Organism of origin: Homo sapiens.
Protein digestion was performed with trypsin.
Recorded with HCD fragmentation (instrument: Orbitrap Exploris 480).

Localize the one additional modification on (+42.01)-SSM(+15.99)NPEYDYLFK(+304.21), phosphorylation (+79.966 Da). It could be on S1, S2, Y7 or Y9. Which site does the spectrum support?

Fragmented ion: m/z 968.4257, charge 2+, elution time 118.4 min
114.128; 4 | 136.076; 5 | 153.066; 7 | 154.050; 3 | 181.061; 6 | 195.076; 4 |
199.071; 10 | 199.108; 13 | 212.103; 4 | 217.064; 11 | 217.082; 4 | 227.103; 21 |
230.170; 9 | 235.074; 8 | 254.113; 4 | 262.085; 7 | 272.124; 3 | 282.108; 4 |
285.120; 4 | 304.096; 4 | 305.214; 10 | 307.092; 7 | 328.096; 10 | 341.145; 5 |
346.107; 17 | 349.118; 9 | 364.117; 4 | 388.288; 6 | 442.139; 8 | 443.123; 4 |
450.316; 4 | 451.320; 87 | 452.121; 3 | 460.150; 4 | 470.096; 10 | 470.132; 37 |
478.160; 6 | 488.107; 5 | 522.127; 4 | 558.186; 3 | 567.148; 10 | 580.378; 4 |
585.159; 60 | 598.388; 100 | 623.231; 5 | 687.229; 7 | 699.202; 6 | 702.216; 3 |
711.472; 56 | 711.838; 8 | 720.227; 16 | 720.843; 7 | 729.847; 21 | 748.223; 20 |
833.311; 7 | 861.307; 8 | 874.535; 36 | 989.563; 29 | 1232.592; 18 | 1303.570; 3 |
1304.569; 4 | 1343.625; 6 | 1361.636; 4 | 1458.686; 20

Supporting ion data: y4 at 874.535 and y5 at 989.563. Fit: Y7, not Y9. It is Y7, and not S2, that fits y8^2+ at 729.847, y6 at 1232.592 and y8 at 1458.686. y8^2+ at 729.847, y6 at 1232.592 and y8 at 1458.686 can be matched with the modification on Y7, but not with it on S1. The modified residue is Y7: (+42.01)-SSM(+15.99)NPEY(+79.97)DYLFK(+304.21).

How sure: 99%
Identified fragments: 136.08 is Imm-Y | 199.07 is b2-H2O | 199.11 is internal PE-CO | 212.10 is internal NP | 217.06 is internal SM(+15.99)-H2O | 217.08 is b2 | 227.10 is internal PE | 235.07 is internal SM(+15.99) | 262.09 is internal M(+15.99)N | 305.21 is whole tag | 341.15 is internal NPE | 346.11 is b3-H2O | 349.12 is internal SM(+15.99)N | 364.12 is b3 | 451.32 is y1 | 452.12 is internal PEY(+79.97)-H2O | 460.15 is b4-H2O | 470.10 is internal EY(+79.97)D-H2O | 470.13 is internal PEY(+79.97) | 478.16 is b4 | 488.11 is internal EY(+79.97)D | 522.13 is internal Y(+79.97)DY | 558.19 is b5-NH3 | 580.38 is y2-H2O | 585.16 is internal PEY(+79.97)D | 598.39 is y2 | 687.23 is b6-NH3 | 711.47 is y3 | 720.84 is y8-H2O^2+ | 729.85 is y8^2+ | 748.22 is internal PEY(+79.97)DY | 861.31 is internal PEY(+79.97)DYL | 874.54 is y4 | 989.56 is y5 | 1232.59 is y6 | 1343.63 is y7-H2O | 1361.64 is y7 | 1458.69 is y8